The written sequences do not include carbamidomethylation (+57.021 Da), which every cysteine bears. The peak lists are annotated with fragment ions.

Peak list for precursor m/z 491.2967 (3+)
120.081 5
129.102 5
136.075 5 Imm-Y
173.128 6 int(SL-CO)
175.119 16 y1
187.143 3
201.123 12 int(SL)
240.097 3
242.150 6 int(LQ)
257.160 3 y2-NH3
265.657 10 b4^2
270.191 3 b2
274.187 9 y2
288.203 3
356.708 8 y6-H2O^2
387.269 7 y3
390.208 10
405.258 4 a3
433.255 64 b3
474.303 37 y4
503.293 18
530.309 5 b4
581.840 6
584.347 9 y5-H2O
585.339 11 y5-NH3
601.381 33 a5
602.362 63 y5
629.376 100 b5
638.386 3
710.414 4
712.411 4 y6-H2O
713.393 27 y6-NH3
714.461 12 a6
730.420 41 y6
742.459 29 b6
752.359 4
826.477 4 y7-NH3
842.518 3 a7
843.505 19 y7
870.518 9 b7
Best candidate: RLYPVLQQSLVR
How sure: 0.99
Modified residues: none | Monoisotopic mass: 1470.8671 Da | Mass error: +0.8 ppm | Bonds covered: 10 of 11 | Protein's organism: Homo sapiens

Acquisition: The origin of the sample is Homo sapiens. Note that fragmentation was by HCD.